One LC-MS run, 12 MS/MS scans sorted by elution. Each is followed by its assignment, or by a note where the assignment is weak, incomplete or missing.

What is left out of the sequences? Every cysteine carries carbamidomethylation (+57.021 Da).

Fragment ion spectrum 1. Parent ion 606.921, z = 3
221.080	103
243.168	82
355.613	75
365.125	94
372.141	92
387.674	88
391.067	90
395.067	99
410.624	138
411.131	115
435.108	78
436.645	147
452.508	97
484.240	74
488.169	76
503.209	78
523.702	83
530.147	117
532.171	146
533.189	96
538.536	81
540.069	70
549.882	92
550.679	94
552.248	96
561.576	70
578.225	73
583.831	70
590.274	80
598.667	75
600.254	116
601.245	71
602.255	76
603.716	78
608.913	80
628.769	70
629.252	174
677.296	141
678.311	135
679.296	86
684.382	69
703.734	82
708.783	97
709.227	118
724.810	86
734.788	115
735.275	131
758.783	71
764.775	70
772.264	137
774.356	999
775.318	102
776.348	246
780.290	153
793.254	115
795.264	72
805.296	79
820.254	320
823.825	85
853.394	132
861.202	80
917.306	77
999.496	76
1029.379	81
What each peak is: 677.296 y5; 774.356 y6 +P; 999.496 y8 +PK; 372.141 b3 +HN(-nh3)H; 532.171 b4 +C; 820.254 b6 +CQ; 410.624 b6(2+); 917.306 b7 +P; 780.290 b12(2+); 243.168 y2-17; 601.245 prec-17(3+)
Suggested sequence: HN(-nh3)HCCQPKPPCCIK
ID confidence: 30%
Alternative assignments: HNHCCQ(-nh3)PKPPCCIK 5%; other 65%
These differ only in where the modification sits.

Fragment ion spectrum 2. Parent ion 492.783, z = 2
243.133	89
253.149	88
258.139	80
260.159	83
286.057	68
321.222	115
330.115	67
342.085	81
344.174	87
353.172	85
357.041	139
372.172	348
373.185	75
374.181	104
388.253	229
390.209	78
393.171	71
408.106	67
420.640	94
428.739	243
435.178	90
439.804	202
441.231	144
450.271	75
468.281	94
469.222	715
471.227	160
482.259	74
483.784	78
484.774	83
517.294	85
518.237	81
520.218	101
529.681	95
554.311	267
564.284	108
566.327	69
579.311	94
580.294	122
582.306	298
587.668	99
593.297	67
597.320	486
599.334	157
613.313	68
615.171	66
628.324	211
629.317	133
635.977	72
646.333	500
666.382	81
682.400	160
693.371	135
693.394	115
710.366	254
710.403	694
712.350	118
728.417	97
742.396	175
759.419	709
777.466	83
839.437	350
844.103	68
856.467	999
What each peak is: 388.253 y3 +LQK; 517.294 y4 +E; 646.333 y5 +E; 759.419 y6 +I; 856.467 y7 +P; 428.739 y7(2+); 468.281 b4; 597.320 b5 +E; 710.403 b6 +L; 628.324 y5-18; 742.396 y6-17; 839.437 y7-17; 450.271 b4-18; 579.311 b5-18; 580.294 b5-17; 693.371 b6-17; 483.784 prec-18(2+); 243.133 int(IE); 372.172 int(IEE); 469.222 int(PIEE); 582.306 int(PIEEL); 710.366 int(PIEELQ)
Suggested sequence: KPIEELQK
ID confidence: 99%
Modified residues: none
Backbone bonds with an ion: 6 of 7

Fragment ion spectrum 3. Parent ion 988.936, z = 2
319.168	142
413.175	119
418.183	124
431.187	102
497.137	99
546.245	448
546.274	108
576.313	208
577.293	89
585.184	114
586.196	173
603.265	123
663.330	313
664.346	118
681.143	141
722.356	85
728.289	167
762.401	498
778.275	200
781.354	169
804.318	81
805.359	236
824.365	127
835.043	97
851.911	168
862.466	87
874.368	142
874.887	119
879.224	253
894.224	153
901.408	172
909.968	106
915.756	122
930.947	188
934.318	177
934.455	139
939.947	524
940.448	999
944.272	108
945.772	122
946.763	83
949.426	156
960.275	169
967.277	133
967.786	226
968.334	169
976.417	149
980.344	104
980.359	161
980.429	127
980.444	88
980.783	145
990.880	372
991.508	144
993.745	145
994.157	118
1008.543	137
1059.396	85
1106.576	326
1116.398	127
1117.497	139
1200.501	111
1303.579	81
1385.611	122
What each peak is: 319.168 y3 +GSR; 576.313 y6 +GSL; 663.330 y7 +S; 762.401 y8 +V; 1106.576 y12; 418.183 b5; 546.245 b7 +GA; 603.265 b8 +G; 1059.396 b12; 1116.398 b13 +G; 901.408 y20-17(2+); 874.368 b11-98; 1117.497 b14-98; 1303.579 b16-98; 939.947 prec-98(2+); 980.444 prec-17(2+); 940.448 prec-98(2+) 13C
Suggested sequence: SAATSGAGS(ph)TTSGVVSGSLGSR
ID confidence: 45%
Alternative assignments: SAATSGAGST(ph)TSGVVSGSLGSR 30%; SAATSGAGSTTS(ph)GVVSGSLGSR 10%; other 15%
These differ only in where the modification sits.

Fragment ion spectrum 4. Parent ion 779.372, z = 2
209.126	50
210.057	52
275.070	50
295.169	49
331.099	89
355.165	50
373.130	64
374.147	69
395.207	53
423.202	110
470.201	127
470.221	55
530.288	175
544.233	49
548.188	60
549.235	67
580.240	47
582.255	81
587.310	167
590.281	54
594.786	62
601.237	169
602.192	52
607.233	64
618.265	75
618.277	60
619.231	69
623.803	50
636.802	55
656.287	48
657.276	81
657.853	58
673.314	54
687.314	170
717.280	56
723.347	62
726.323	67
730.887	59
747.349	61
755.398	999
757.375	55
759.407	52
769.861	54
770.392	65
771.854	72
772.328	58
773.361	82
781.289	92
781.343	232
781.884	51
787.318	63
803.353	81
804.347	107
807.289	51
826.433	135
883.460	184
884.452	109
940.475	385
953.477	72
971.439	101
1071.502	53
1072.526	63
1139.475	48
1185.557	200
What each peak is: 530.288 y6; 587.310 y7 +G; 755.398 y9 +PA; 826.433 y10 +A; 883.460 y11 +G; 940.475 y12 +G; 1071.502 y13 +M; 1185.557 y14 +N; 687.314 y16(2+) +GM; 618.277 b6; 803.353 b9 +GGA; 971.439 b11 +PA; 470.201 b5-17; 601.237 b6-17; 657.276 b7-18
Suggested sequence: ALGMNMGGAPAGPAGTGK
ID confidence: 90%
Modified residues: none
Backbone bonds with an ion: 9 of 17

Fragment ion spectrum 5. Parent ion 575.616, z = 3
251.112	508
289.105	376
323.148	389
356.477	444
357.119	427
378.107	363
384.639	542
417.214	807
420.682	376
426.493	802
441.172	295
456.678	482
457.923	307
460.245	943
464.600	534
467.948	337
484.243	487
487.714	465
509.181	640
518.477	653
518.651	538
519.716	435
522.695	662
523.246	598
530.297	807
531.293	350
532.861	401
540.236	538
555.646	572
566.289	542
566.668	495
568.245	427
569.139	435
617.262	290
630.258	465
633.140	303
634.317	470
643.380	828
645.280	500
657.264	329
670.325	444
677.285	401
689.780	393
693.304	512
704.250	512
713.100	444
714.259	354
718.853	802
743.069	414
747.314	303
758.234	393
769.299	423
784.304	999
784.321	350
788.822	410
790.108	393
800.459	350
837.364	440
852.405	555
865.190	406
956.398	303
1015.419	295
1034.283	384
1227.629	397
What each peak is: 417.214 y4; 530.297 y5 +I; 643.380 y6 +L; 784.304 b7; 718.853 b13(2+)
Suggested sequence: ACHATNEVAQLIQGGR
ID confidence: 70%
Alternative assignments: other 30%

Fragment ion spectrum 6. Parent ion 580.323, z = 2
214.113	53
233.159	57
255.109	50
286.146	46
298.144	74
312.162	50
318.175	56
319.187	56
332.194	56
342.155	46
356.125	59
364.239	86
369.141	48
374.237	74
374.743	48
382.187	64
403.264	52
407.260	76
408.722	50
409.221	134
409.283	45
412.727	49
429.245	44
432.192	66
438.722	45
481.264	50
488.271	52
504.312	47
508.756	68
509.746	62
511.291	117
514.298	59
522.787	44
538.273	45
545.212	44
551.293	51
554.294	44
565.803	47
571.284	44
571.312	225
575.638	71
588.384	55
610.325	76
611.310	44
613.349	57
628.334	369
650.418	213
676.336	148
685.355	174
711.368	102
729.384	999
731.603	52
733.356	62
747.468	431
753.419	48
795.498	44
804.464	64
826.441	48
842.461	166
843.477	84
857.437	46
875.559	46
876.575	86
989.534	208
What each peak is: 374.237 y4; 514.298 y6 +GT(-h2o); 571.312 y7 +G; 628.334 y8 +G; 729.384 y9 +T; 842.461 y10 +I; 989.534 y11 +F; 318.175 b3 +VAF; 554.294 y7-17; 610.325 y8-18; 611.310 y8-17; 711.368 y9-18; 412.727 y10-18(2+); 685.355 b8-18; 332.194 int(AFI)
Suggested sequence: VAFITGGGT(-h2o)GLGK
ID confidence: 85%
Alternative assignments: other 15%
Modified residues: dehydration on T9
Backbone bonds with an ion: 7 of 12

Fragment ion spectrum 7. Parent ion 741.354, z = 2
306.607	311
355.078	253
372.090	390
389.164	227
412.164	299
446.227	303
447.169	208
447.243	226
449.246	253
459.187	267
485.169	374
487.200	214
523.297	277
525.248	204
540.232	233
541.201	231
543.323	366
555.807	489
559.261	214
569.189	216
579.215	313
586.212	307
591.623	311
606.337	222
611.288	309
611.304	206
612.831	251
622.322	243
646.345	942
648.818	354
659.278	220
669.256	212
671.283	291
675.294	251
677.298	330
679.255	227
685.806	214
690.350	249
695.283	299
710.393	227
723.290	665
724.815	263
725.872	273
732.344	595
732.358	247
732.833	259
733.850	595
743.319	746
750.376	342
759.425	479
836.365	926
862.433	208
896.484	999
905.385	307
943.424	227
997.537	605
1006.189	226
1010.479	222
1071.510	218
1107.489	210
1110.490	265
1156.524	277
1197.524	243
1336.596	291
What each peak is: 446.227 y4; 646.345 y6 +SL; 759.425 y7 +L; 896.484 y8 +H; 997.537 y9 +T; 555.807 y10(2+) +L; 612.831 y11(2+) +N; 372.090 b3 +CN(-nh3)N; 485.169 b4 +L; 586.212 b5 +T; 723.290 b6 +H; 836.365 b7 +L; 611.288 b11(2+); 569.189 b5-17; 905.385 b8-18; 695.283 a6; 732.358 prec-18(2+); 732.833 prec-17(2+)
Suggested sequence: CN(-nh3)NLTHLSLANNK
ID confidence: 70%
Alternative assignments: other 30%

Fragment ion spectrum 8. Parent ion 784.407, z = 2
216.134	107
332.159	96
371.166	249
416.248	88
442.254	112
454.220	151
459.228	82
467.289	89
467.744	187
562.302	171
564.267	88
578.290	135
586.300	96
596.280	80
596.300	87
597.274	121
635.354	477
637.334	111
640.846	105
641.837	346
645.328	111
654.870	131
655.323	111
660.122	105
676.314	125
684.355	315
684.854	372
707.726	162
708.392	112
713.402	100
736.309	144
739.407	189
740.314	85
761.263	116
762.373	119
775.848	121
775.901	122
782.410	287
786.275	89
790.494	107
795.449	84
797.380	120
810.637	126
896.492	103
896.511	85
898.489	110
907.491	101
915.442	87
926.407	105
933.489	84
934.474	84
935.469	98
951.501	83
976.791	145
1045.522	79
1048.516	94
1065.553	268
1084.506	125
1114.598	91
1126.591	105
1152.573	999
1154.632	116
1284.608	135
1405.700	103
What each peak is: 635.354 y5; 782.410 y6 +F; 1152.573 y9 +PCI; 640.846 y10(2+) +K; 684.355 y11(2+) +S; 416.248 b4; 933.489 b8; 655.323 b6-18; 775.901 prec-17(2+); 332.159 int(FPS); 684.854 y11(2+) 13C
Suggested sequence: SLSKPCIFPSIYR
ID confidence: 80%
Alternative assignments: other 20%

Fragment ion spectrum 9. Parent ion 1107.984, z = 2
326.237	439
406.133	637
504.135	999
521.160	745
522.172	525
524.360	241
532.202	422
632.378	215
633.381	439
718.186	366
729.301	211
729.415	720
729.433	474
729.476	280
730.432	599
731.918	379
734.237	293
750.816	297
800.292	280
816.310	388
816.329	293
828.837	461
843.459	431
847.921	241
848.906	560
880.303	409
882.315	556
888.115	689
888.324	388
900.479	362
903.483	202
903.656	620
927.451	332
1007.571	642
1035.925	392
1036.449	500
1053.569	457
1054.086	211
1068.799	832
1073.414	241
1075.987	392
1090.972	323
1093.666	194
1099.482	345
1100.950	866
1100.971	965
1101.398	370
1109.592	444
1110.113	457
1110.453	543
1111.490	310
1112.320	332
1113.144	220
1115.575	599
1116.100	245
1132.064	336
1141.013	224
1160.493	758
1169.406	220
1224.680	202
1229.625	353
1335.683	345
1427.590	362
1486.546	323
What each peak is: 632.378 y5; 729.433 y6 +P; 843.459 y7 +N; 900.479 y8 +G; 1115.575 y10 +SQ; 1335.683 y12 +GY; 847.921 y15(2+) +PDF; 406.133 b4; 521.160 b5 +D; 880.303 b8 +PDF; 1486.546 b14; 504.135 b5-17; 816.310 b8-64; 1169.406 b11-18; 1075.987 prec-64(2+); 1099.482 prec-17(2+)
Suggested sequence: SGM(ox)NDPDFGYSQGNPCILVK
ID confidence: 85%
Alternative assignments: other 15%
Modified residues: oxidation on M3
Backbone bonds with an ion: 8 of 19

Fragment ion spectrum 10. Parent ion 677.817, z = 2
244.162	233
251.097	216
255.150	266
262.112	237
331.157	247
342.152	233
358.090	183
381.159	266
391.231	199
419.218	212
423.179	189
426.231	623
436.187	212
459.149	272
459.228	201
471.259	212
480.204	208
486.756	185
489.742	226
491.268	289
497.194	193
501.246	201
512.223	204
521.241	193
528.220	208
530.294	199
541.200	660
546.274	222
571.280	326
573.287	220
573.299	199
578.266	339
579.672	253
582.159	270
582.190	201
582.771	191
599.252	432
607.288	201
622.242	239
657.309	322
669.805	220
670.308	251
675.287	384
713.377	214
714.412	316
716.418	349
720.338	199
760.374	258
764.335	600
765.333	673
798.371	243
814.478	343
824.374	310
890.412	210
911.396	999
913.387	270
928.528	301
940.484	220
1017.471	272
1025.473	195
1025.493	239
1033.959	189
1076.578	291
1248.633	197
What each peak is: 521.241 y4; 578.266 y5 +G; 764.335 y7 +GE; 911.396 y8 +F; 331.157 b4; 582.771 y11-18(2+); 426.231 b5-18; 573.299 b6-18
Suggested sequence: TAGTLFGEGFHAF
ID confidence: 90%
Modified residues: none
Backbone bonds with an ion: 5 of 12

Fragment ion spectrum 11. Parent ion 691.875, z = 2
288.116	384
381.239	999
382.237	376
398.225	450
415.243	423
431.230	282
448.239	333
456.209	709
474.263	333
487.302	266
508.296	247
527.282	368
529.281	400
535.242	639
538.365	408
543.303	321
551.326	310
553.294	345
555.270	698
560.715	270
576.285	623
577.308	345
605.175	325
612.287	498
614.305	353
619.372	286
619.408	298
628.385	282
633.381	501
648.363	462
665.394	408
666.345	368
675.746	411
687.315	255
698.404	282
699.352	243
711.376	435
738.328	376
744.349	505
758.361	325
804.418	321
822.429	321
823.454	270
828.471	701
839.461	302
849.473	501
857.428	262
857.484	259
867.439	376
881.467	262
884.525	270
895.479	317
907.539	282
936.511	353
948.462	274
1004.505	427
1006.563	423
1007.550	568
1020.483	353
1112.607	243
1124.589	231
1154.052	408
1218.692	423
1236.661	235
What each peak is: 448.239 y4; 828.471 y8; 288.116 b3 +TEG; 456.209 b5 +PA; 555.270 b6 +V; 612.287 b7 +G; 822.429 b9 +PL; 1236.661 b13; 543.303 y5-18; 804.418 b9-18; 1218.692 b13-18
Suggested sequence: TEGPAVGPLISTLQ
ID confidence: 99%
Modified residues: none
Backbone bonds with an ion: 7 of 13

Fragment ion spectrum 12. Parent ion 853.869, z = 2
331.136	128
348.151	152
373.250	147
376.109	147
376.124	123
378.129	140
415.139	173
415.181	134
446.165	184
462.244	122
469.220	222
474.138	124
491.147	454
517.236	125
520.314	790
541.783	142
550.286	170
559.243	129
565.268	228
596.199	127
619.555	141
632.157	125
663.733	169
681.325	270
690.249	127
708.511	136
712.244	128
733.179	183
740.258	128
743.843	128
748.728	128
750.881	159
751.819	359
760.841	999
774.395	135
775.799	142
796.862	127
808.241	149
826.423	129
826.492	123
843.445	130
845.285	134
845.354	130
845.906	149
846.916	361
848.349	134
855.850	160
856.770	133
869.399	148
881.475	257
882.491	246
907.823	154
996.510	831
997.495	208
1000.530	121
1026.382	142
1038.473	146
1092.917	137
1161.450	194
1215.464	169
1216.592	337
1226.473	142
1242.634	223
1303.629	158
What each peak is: 373.250 y3 +VVR; 520.314 y4 +F; 881.475 y7 +FDV; 996.510 y8 +D; 1216.592 y10 +GY; 1303.629 y11 +S; 760.841 y13(2+) +CG; 491.147 b5; 474.138 b5-17; 808.241 b8-18; 845.354 prec-17(2+); 376.124 int(ACGS); 378.129 int(DFD)
Suggested sequence: N(deam)ACGSGYDFDVFVVR
ID confidence: 70%
Alternative assignments: other 30%

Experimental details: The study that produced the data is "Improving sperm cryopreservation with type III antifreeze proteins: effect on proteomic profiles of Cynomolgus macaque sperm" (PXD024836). Experimental condition: organism: Macaca fascicularis; material: sperm. The peptides come from proteins digested with trypsin. The peptides were measured on timsTOF Pro.